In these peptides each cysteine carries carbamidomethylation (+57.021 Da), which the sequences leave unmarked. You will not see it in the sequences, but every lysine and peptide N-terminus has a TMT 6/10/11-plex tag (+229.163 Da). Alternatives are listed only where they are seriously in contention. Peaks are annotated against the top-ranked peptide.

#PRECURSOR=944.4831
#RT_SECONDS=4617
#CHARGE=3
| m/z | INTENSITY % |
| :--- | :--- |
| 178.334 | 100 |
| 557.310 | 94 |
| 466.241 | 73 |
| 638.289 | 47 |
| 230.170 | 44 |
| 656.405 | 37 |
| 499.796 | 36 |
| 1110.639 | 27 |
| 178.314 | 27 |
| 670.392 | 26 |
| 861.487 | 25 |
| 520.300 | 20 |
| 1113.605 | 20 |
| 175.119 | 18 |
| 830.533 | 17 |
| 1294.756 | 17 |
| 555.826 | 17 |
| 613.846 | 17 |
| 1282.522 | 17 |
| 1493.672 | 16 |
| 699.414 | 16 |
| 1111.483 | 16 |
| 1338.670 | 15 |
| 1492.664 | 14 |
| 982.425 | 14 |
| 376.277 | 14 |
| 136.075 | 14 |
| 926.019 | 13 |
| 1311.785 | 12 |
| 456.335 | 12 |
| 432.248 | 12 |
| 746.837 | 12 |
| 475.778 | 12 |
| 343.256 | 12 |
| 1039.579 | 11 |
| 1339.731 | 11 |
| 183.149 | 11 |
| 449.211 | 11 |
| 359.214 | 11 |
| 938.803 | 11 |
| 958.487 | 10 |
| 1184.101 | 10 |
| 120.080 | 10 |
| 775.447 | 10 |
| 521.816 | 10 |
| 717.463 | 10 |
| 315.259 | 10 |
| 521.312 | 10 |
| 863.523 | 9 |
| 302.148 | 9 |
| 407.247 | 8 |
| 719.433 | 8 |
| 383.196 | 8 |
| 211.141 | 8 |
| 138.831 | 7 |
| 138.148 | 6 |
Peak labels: 175.12 (y1); 466.24 (y4); 638.29 (y6); 982.43 (y9); 1282.52 (y12); 1492.66 (y14); 746.84 (y14²⁺); 359.21 (b1); 499.80 (b7²⁺); 1113.61 (b8); 557.31 (b8²⁺); 613.85 (b9²⁺); 670.39 (b10²⁺); 861.49 (b14²⁺); 302.15 (y3-NH3); 449.21 (y4-NH3); 938.80 (prec-NH3³⁺); 120.08 (Imm-F); 230.17 (whole tag); 1493.67 (y14 M+1)
What it could be:
- EVVVRADDLLPLGDQTQDGDFGSR (confidence 0.99)
Modified residues: only the fixed ones
Theoretical neutral mass: 2830.4300 Da
Error: -0.9 ppm
Matched intensity: 48%
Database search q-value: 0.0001
Neutral mass: 2830.427 Da

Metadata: The material is from Homo sapiens. Conditions of this sample: material: cultured cells. Protease used: trypsin. How were the spectra acquired? On Orbitrap Fusion Lumos, using HCD.